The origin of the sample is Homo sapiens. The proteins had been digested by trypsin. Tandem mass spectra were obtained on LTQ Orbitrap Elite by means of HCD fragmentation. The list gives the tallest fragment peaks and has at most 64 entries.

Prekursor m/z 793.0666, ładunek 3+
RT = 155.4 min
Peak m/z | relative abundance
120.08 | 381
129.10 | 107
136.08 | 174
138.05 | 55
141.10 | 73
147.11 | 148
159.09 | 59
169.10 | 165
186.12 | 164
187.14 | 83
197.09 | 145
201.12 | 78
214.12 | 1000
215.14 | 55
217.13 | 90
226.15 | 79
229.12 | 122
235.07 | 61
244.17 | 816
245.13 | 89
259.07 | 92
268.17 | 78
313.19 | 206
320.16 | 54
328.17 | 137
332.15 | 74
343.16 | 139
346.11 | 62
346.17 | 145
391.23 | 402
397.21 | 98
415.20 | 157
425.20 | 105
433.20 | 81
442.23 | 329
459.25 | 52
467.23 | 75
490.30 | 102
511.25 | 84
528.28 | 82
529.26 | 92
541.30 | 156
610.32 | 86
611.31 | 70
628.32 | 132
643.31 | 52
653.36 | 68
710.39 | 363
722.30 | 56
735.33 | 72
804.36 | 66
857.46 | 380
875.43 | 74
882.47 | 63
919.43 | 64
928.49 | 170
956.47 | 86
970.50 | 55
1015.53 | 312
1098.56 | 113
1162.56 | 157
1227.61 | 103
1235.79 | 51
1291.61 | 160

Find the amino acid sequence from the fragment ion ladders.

The precursor, m/z 793.0666 with charge state 3+, has neutral mass 2376.178 Da.

Series: y; read from: C-terminus; start: water plus a proton (19.018):
y1 147.11: +128.09 = K
y2 244.17: +97.06 = P
y3 391.23: +147.06 = F
y4 490.30: +99.07 = V
y5 653.36: +163.06 = Y
y6 710.39: +57.03 = G
y7 857.46: +147.07 = F
y8 928.49: +71.03 = A
y9 1015.53: +87.04 = S
y10 1162.56: +147.03 = M(+15.99)
y11 1291.61: +129.05 = E
Final y -> MH+: 1085.58 = an unresolved gap

b ladder as read from the N-terminus, with a proton (1.007) as the base:
b2 214.12: +213.11 = a gap consistent with G + R, or N + V
b3 313.19: +99.07 = V
b4 442.23: +129.04 = E
b5 541.30: +99.07 = V
b6 628.32: +87.02 = S

Across the two ladders, b 628.32 to the complement of y 1291.61: 458.26 = an unresolved gap

These steps get as far as [213.11]VEVS[458.26]EM(ox)SAFGYVFPK, leaving the gaps open.

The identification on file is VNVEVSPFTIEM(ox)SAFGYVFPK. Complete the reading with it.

VN accounts for the 213.11 gap (calc. 213.111).
PFTI accounts for the 458.26 gap (calc. 458.253).
The whole peptide comes to 2376.171 Da, against 2376.178 measured.

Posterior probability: 99%
Fragment matches: immonium F at 120.08, y1-H2O at 129.10, immonium Y at 136.08, y1 at 147.11, a2 at 186.12, int(TI-CO) at 187.14, b2-NH3 at 197.09, int(VE-CO) at 201.12, b2 at 214.12, int(TI) at 215.14, int(PF-CO) at 217.13, y2-H2O at 226.15, int(VE) at 229.12, int(M(ox)S) at 235.07, y2 at 244.17, int(PF) at 245.13, b3 at 313.19, int(GYV) at 320.16, int(PFT-H2O) at 328.17, int(NVE) at 343.16, int(PFT) at 346.17, y3 at 391.23, b4-NH3 at 425.20, int(SPFT) at 433.20, b4 at 442.23, int(FGYV) at 467.23, y4 at 490.30, b5 at 541.30, b6-H2O at 610.32, b6-NH3 at 611.31, b6 at 628.32, y5 at 653.36, y6 at 710.39, y7 at 857.46, y15^2 at 875.43, y8 at 928.49, b9-NH3 at 956.47, y9 at 1015.53, y10-CH4SO at 1098.56, y10 at 1162.56, y11-CH4SO at 1227.61, y11 at 1291.61